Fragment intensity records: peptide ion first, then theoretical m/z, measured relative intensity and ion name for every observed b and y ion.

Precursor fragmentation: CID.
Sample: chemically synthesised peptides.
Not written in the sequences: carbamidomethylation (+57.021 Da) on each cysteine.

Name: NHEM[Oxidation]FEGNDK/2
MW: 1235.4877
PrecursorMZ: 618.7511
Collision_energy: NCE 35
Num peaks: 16
252.109 39 b2
262.140 9 y2
381.152 17 b3
428.679 4 y7²⁺
433.204 35 y4
528.187 13 b4
545.698 4 b9²⁺
562.247 100 y5
675.255 9 b5
709.315 13 y6
804.298 30 b6
856.351 39 y7
861.320 4 b7
975.362 13 b8
985.393 91 y8
1090.389 22 b9

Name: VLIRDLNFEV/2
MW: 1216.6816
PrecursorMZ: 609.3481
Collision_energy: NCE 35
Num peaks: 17
213.160 4 b2
247.129 5 y2
394.197 8 y3
412.753 2 b7²⁺
482.345 5 b4
486.287 12 b8²⁺
508.240 5 y4
550.809 100 b9²⁺
559.814 1 y9²⁺
597.372 2 b5
710.456 14 b6
736.351 2 y6
824.499 22 b7
892.452 3 y7
971.567 25 b8
1005.536 6 y8
1100.610 7 b9

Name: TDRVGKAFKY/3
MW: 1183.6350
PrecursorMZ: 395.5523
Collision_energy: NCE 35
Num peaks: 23
182.081 37 y1
187.095 1 b3²⁺
217.082 10 b2
264.644 9 y4²⁺
310.176 7 y2
328.692 4 y5²⁺
329.188 27 b6²⁺
357.203 5 y6²⁺
364.706 17 b7²⁺
373.183 10 b3
406.737 5 y7²⁺
438.240 8 b8²⁺
457.245 14 y3
472.251 8 b4
484.787 35 y8²⁺
502.288 100 b9²⁺
528.282 33 y4
529.273 36 b5
542.301 12 y9²⁺
656.377 2 y5
657.368 11 b6
728.405 3 b7
875.473 8 b8

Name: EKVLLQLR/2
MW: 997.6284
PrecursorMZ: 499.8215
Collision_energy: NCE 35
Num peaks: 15
175.119 5 y1
258.145 9 b2
288.203 11 y2
357.213 31 b3
371.253 3 y6²⁺
416.262 36 y3
435.300 24 y7²⁺
470.297 9 b4
529.346 45 y4
583.381 5 b5
642.430 77 y5
711.440 3 b6
741.498 100 y6
824.524 3 b7
869.593 3 y7

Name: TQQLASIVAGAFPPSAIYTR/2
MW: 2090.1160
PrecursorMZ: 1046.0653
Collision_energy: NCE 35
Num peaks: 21
439.230 4 y3
542.293 1 b5
552.314 2 y4
623.351 2 y5
629.325 1 b6
710.383 1 y6
742.409 3 b7
807.436 4 y7
841.478 4 b8
904.489 100 y8
912.515 9 b9
969.536 4 b10
1051.557 5 y9
1122.594 8 y10
1179.616 26 y11
1187.642 32 b12
1250.653 14 y12
1349.721 11 y13
1462.805 2 y14
1549.837 2 y15
1652.901 2 b17

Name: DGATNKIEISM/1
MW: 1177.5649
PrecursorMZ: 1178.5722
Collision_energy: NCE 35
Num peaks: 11
459.183 2 b5
587.278 9 b6
700.362 39 b7
720.396 4 y6
829.405 34 b8
834.439 4 y7
935.487 4 y8
942.489 100 b9
1006.524 3 y9
1029.521 39 b10
1063.545 46 y10